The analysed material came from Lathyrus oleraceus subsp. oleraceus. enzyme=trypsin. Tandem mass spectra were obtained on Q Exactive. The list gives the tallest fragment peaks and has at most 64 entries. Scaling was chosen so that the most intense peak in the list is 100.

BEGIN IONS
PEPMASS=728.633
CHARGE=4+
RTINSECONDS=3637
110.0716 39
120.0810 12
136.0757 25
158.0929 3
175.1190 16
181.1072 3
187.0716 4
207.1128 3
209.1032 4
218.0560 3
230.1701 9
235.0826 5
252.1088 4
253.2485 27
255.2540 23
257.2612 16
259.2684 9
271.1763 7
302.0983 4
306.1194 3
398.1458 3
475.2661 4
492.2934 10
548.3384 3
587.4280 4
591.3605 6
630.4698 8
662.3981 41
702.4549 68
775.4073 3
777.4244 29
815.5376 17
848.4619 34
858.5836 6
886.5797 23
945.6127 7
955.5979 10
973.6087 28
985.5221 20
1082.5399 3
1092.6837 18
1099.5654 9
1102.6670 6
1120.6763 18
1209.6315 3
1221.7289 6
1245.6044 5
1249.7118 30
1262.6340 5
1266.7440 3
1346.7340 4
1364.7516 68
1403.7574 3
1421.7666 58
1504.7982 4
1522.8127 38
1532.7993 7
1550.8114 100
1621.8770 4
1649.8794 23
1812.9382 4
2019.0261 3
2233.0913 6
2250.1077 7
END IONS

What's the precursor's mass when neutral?
That works out to 2910.503 Da: (m/z − 1.00728) × 4.

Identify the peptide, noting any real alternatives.
1. (+229.16)-K(+229.16)DIASFEDGEVYNHADAVGFIR (99%)

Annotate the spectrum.
ion	m/z
y1	175.1190
y4	492.2934
y5	591.3605
y6	662.3981
y7	777.4244
y8	848.4619
y9	985.5221
y10	1099.5654
y11	1262.6340
b1	587.4280
b2	702.4549
b3	815.5376
b4	886.5797
b5	973.6087
b6	1120.6763
b7	1249.7118
b8	1364.7516
b9	1421.7666
b10	1550.8114
b11	1649.8794
b12	1812.9382
b16	2250.1077
y1-NH3	158.0929
y2-NH3	271.1763
y4-NH3	475.2661
y10-NH3	1082.5399
y11-NH3	1245.6044
b5-H2O	955.5979
b6-H2O	1102.6670
b8-H2O	1346.7340
b9-H2O	1403.7574
b10-H2O	1532.7993
b16-NH3	2233.0913
a4	858.5836
a5	945.6127
a6	1092.6837
a7	1221.7289
a10	1522.8127
a11	1621.8770
internal-HA-CO	181.1072
internal-GE	187.0716
internal-HA	209.1032
internal-NH	252.1088
internal-EDG	302.0983
immonium H	110.0716
immonium F	120.0810
immonium Y	136.0757
tag ion	230.1701

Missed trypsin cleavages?
1, C-terminal to K1.

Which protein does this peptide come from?
argininosuccinate synthase (KIW84_054050, A0A9D4WWL8, Pisum sativum), residues 443 to 464.